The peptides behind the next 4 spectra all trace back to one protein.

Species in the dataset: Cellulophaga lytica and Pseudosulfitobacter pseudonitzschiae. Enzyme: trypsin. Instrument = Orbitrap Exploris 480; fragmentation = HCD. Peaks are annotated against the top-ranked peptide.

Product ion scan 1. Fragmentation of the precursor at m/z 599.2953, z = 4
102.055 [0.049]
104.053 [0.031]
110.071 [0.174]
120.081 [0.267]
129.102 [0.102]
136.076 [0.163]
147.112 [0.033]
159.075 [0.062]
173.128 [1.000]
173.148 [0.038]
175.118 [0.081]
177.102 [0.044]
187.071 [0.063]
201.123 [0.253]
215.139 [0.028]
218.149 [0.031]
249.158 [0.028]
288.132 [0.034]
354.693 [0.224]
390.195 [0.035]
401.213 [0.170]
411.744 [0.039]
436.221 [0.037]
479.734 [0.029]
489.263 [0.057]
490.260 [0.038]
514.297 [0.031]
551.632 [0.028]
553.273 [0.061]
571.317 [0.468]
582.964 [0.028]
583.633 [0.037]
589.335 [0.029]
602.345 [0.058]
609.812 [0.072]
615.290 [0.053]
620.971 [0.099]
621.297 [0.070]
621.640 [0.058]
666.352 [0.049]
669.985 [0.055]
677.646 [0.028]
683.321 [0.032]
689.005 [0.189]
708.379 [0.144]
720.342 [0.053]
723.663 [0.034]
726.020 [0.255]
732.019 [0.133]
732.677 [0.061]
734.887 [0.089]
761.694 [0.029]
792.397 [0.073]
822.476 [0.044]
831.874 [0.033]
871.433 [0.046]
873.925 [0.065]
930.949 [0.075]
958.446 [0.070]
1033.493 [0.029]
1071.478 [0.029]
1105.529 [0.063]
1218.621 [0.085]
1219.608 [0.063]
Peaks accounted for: a2 at 173.13, y5 at 571.32, immonium F at 120.08, b2 at 201.12, y6 2+ at 354.69, y17 3+ at 689.01, immonium H at 110.07, y3 at 401.21, immonium Y at 136.08, y6 at 708.38, y18 3+ at 732.02, y15 3+ at 620.97, y12 2+ at 734.89, y10 at 1218.62, y1 at 175.12, y15 2+ at 930.95, y13 2+ at 792.40, y10 2+ at 609.81, y14 2+ at 873.93, internal EG at 187.07, y9 at 1105.53, internal EG-CO at 159.08, y9 2+ at 553.27, y16 3+ at 669.99, immonium E at 102.06, y11 2+ at 666.35, y7 at 871.43, y12 3+ at 490.26, y7 2+ at 436.22, y4 at 514.30, y8 2+ at 479.73, y14 3+ at 582.96
Candidates, best first:
  SLEGFNYDHILFSYHGIPER (prob. 0.99)

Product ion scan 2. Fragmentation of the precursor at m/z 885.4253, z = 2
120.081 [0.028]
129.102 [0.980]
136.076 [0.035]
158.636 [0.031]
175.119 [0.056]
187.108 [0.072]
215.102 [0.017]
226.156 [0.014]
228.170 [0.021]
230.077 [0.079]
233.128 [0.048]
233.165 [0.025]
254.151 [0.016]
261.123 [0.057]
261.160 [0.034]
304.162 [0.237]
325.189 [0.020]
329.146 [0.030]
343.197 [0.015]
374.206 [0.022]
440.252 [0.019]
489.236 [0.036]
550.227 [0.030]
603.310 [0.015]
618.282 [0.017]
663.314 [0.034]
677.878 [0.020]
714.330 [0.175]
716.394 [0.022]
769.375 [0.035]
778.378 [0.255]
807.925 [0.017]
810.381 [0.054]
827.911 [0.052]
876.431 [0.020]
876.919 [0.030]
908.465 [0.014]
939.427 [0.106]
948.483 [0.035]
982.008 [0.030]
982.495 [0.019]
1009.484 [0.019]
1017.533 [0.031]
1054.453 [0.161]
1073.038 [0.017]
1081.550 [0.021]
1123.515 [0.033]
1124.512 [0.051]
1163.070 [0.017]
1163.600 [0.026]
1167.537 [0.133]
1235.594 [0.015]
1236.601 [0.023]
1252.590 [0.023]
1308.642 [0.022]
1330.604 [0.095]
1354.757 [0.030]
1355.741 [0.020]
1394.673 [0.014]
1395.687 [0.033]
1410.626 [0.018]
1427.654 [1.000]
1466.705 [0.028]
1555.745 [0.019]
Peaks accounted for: y11 at 1427.65, y12 2+ at 778.38, y2 at 304.16, y11 2+ at 714.33, y8 at 1054.45, y9 at 1167.54, y7 at 939.43, y10 at 1330.60, a2 at 187.11, internal PY at 261.12, y1 at 175.12, y6 at 810.38, y13 2+ at 827.91, internal PY-CO at 233.13, internal PYLD at 489.24, immonium Y at 136.08, y12-H2O 2+ at 769.38, y5 at 663.31, internal FL at 261.16, precursor-NH3 2+ at 876.92, y4 at 550.23, immonium F at 120.08, internal FL-CO at 233.17, b6 at 716.39, internal PYL at 374.21, internal VK at 228.17, b3-H2O at 325.19, y12 at 1555.75, b4 at 440.25, y11-NH3 at 1410.63, internal PYLDE at 618.28, b2 at 215.10, b5 at 603.31, b3 at 343.20, internal KP at 226.16
Candidates, best first:
  DVKPYLDEFLMDER (prob. 0.99)

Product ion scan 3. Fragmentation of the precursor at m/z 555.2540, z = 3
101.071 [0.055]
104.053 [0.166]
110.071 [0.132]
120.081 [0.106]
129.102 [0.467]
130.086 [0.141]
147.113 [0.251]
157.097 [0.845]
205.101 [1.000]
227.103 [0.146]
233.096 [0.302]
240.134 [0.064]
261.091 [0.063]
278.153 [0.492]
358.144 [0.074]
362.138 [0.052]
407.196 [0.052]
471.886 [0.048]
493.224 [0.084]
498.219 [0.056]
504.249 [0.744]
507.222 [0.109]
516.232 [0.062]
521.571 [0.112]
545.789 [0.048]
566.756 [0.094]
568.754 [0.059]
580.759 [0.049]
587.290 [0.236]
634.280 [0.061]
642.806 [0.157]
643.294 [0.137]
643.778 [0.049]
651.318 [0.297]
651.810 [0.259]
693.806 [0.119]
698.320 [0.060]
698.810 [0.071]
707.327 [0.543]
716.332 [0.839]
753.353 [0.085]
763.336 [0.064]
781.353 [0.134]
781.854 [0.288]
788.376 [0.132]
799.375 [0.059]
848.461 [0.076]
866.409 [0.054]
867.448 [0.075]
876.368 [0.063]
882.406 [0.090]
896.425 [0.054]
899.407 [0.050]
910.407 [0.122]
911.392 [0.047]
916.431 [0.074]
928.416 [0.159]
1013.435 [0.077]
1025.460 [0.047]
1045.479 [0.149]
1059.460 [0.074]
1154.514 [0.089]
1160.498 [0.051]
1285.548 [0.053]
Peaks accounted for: a2 at 205.10, y11 2+ at 716.33, y4 at 504.25, y11-H2O 2+ at 707.33, y2 at 278.15, y1-H2O at 129.10, b2 at 233.10, y5 at 651.32, y12 2+ at 781.85, y10 2+ at 651.81, y1 at 147.11, y9 2+ at 587.29, immonium M at 104.05, y10-H2O 2+ at 642.81, y8 at 1045.48, internal PE at 227.10, y1-NH3 at 130.09, y10-NH3 2+ at 643.29, y6 at 788.38, immonium H at 110.07, b11 2+ at 693.81, y12 3+ at 521.57, b8 2+ at 507.22, immonium F at 120.08, b8 at 1013.44, y7 at 916.43, internal PEM at 358.14, internal ME at 261.09, internal EEKE at 516.23, b8-H2O 2+ at 498.22, immonium Q at 101.07, b3 at 362.14, y3 at 407.20, b9 at 1160.50, y7-NH3 at 899.41, b9 2+ at 580.76
Candidates, best first:
  TMEEKEQHFPEMK (prob. 0.99)

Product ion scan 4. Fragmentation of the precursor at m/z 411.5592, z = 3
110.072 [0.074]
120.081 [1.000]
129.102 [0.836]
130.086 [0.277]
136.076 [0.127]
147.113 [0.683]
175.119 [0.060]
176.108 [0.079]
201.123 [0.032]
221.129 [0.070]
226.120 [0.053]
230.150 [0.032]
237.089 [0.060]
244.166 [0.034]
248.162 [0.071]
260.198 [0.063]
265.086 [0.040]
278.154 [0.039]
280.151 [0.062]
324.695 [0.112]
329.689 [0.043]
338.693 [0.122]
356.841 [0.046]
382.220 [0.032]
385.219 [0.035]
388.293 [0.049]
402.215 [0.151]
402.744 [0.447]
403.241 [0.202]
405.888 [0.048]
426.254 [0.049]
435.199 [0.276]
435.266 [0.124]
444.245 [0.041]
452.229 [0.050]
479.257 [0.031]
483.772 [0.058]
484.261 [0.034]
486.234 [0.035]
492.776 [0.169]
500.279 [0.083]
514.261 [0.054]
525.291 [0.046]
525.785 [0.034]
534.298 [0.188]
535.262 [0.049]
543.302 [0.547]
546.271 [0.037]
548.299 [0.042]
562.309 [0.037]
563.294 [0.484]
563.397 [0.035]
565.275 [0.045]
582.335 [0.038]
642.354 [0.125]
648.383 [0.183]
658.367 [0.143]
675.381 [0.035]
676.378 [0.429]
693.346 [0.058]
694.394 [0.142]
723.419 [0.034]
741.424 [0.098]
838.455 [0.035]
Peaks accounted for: immonium F at 120.08, y1-H2O at 129.10, y1 at 147.11, y9 2+ at 543.30, y1-NH3 at 130.09, y9-H2O 2+ at 534.30, y8 2+ at 492.78, y5 at 642.35, y7 2+ at 435.27, y6 at 741.42, immonium H at 110.07, y2 at 248.16, a2 at 221.13, y8-H2O 2+ at 483.77, y4 at 514.26, y7-H2O 2+ at 426.25, precursor-NH3 3+ at 405.89, internal TDKV at 444.25, y3 at 385.22, y6-H2O at 723.42, y2-H2O at 230.15
Candidates, best first:
  FTDKVKEHTK (prob. 0.99)

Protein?
Ferrochelatase (hemH, F0R9N5, Cellulophaga lytica).

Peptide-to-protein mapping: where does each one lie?
DVKPYLDEFLMDER (19-32), FTDKVKEHTK (79-88), TMEEKEQHFPEMK (138-150), SLEGFNYDHILFSYHGIPER (174-193).

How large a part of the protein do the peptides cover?
They cover 17% of the protein, 57 of its 343 residues.